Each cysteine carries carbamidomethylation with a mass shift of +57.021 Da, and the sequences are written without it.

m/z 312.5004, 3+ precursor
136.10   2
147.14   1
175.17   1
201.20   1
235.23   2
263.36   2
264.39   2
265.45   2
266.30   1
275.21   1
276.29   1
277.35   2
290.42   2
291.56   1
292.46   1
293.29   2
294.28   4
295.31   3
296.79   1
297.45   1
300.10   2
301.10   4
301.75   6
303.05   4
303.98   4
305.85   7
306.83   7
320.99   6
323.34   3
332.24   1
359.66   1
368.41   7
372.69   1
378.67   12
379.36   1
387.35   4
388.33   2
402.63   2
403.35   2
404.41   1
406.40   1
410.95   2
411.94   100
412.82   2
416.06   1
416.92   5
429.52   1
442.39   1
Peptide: ISKEEAMK
Certainty: 80%
Other possibilities: none close
Observed mass: 934.479 Da
Peak labels: 368.41 y6++ | 411.94 y7++ | 294.28 b5++

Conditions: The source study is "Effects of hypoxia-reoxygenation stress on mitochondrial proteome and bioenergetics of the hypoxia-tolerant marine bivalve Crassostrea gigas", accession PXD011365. Species of origin: Magallana gigas. The sample: material: gill mitochondria; extract: phosphoprotein-enriched mitochondrial proteins. The digesting enzyme was trypsin. Low-resolution MS/MS; allow 0.5 m/z on fragment masses.